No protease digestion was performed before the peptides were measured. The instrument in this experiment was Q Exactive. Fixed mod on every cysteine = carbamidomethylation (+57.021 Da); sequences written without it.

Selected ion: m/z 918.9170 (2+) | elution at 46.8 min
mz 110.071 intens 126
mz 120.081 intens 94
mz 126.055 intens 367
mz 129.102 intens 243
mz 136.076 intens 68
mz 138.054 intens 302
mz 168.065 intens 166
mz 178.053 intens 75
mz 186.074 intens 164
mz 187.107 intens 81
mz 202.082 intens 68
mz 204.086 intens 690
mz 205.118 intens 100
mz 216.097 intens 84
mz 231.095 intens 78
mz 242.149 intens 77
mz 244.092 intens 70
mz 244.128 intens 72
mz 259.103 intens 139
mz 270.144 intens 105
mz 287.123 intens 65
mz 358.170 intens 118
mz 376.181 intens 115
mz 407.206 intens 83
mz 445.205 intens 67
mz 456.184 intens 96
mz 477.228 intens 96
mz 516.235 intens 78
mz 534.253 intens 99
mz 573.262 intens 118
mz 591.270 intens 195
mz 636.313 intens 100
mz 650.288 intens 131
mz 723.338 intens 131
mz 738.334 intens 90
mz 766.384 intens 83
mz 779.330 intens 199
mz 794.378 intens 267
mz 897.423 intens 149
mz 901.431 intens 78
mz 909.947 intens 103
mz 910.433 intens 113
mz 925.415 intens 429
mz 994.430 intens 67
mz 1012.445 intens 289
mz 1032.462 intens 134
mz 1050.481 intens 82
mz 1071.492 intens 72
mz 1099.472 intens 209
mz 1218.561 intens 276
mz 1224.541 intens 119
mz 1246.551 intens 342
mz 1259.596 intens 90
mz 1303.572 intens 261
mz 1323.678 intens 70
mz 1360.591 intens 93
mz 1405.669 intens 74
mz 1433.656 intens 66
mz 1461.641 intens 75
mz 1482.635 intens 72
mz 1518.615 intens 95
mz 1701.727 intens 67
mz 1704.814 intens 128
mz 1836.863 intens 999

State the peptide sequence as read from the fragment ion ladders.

Taking the precursor at m/z 918.9170 with its charge of 2+, we get a neutral mass of 1835.819 Da.

y-ion ladder, read starting at the C-terminus, from H2O plus a proton (19.018):
y2 205.118: +186.100 = tentatively S + V, order unknown
y(n) 376.181: +171.063 = tentatively G + N, order unknown
y(n) 477.228: +101.047 = T
y(n) 534.253: +57.025 = G
y(n) 591.270: +57.017 = G
y(n) 738.334: +147.064 = F
Remainder from the last y ion to MH+: 1098.49 = a gap, left open

The b series is read from the N-terminus and starts from a proton (1.007):
b(n) 407.206: +406.199 = a gap, left open
b(n) 636.313: +229.107 = tentatively Q + T, order unknown
b(n) 723.338: +87.025 = S
b(n) 794.378: +71.040 = A
b(n) 925.415: +131.037 = M
b(n) 1012.445: +87.030 = S
b(n) 1099.472: +87.027 = S
b(n) 1246.551: +147.079 = F
b(n) 1303.572: +57.021 = G
b(n) 1360.591: +57.019 = G
b(n) 1461.641: +101.050 = T

So far the sequence reads (406.199 Da)(229.107 Da)SAMSSFGGT(171.063 Da)(186.100 Da), with masses in place of the unread parts.

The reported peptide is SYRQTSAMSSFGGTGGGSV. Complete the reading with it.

- SYR: calculated 406.196, observed 406.199
- QT: calculated 229.106, observed 229.107
- GGG: calculated 171.064, observed 171.063
- SV: calculated 186.100, observed 186.100
Its calculated mass is 1835.811 Da, and the precursor gives 1835.819.

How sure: 99%
Assigned peaks: imm. F 120.081 | imm. Y 136.076 | y2-H2O 187.107 | internal GGS 202.082 | y2 205.118 | internal GGT 216.097 | y3-H2O 244.128 | internal GGGS 259.103 | y5-H2O 358.170 | y5 376.181 | b3 407.206 | y6 477.228 | y7-H2O 516.235 | y7 534.253 | y8-H2O 573.262 | y8 591.270 | b5 636.313 | b6 723.338 | y9 738.334 | a7 766.384 | b16-H2O²⁺ 779.330 | b7 794.378 | a8 897.423 | b8 925.415 | b9-H2O 994.430 | b9 1012.445 | a10 1071.492 | b10 1099.472 | a11 1218.561 | b11 1246.551 | b12 1303.572 | b13 1360.591 | b14 1461.641 | b18-H2O 1701.727